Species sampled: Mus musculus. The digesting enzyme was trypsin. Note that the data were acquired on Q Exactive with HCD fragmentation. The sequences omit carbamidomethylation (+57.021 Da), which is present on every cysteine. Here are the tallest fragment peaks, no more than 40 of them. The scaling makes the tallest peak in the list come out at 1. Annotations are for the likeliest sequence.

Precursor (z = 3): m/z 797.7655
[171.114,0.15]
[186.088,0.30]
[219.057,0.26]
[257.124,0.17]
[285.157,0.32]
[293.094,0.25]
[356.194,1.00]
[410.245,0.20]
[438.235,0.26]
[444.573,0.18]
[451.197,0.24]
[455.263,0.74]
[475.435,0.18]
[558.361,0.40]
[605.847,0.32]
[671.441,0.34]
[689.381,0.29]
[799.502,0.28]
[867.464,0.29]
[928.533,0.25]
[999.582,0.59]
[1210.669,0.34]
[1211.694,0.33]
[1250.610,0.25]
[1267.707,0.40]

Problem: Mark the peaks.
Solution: 558.36: y5; 671.44: y6; 799.50: y7; 928.53: y8; 999.58: y9; 1210.67: y11; 605.85: y11++; 1267.71: y12; 171.11: b2; 285.16: b3; 356.19: b4; 455.26: b5; 867.46: b9; 689.38: y13-H2O++; 438.24: b5-NH3; 186.09: internal-AN; 257.12: internal-ANA

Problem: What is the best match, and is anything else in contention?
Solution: VANAVVQNAEQGPNAEQLGQLLK, very high, 99%

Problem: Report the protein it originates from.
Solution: Serine/threonine-protein phosphatase 6 regulatory subunit 1 (Ppp6r1, Q7TSI3), residues 470 to 492.

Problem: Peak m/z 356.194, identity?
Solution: That peak, m/z 356.194, is b4: the first 4 residues (VANA), charge 1+.

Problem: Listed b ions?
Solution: b2, b3, b4, b5 and b9.

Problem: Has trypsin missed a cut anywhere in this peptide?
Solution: None.